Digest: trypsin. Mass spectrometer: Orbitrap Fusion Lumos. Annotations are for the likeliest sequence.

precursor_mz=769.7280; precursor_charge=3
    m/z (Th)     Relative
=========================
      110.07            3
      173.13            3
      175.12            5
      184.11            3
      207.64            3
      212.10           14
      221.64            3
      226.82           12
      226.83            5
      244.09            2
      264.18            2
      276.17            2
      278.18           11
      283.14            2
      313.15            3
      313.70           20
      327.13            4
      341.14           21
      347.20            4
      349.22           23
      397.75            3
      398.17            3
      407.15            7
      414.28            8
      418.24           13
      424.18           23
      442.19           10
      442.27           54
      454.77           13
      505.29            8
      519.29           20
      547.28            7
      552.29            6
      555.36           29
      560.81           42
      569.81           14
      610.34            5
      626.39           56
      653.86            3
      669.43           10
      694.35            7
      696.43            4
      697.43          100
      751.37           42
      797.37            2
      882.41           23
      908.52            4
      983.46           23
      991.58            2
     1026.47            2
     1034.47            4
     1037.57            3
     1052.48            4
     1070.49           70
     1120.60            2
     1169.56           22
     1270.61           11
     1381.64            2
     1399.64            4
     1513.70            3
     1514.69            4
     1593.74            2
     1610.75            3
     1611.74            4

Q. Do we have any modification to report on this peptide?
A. Yes. Modification(s): a TMTpro tag on the N-terminus.

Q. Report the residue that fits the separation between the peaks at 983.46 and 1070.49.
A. The spacing of 87.03 matches serine (S), whose residue mass is 87.03.

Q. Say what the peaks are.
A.
175.12	y1
276.17	y2
347.20	y3
418.24	y4
547.28	y5
694.35	y6
751.37	y7
882.41	y8
983.46	y9
1070.49	y10
1169.56	y11
1270.61	y12
1399.64	y13
1513.70	y14
1610.75	y15
442.27	b1
221.64	b1++
555.36	b2
278.18	b2++
626.39	b3
313.70	b3++
697.43	b4
349.22	b4++
397.75	b5++
908.52	b6
454.77	b6++
1037.57	b7
519.29	b7++
569.81	b8++
1052.48	y10-H2O
1381.64	y13-H2O
797.37	y15-NH3++
1120.60	b8-H2O
560.81	b8-H2O++
610.34	b9-H2O++
653.86	b10-H2O++
414.28	a1
669.43	a4
184.11	internal-PN-CO
212.10	internal-PN
244.09	internal-NE
283.14	internal-APN
341.14	internal-PNE
442.19	internal-PNET
110.07	Imm-H
1514.69	y14 isotope
1611.74	y15 isotope

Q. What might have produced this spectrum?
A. (tmtpro)-HIAAPNETVSTMGFEAATR
Certainty: 0.99

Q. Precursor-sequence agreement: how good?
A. That is an error of -1.2 ppm, since the calculated m/z is 769.7289.

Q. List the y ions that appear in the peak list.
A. y1, y2, y3, y4, y5, y6, y7, y8, y9, y10, y11, y12, y13, y14 and y15.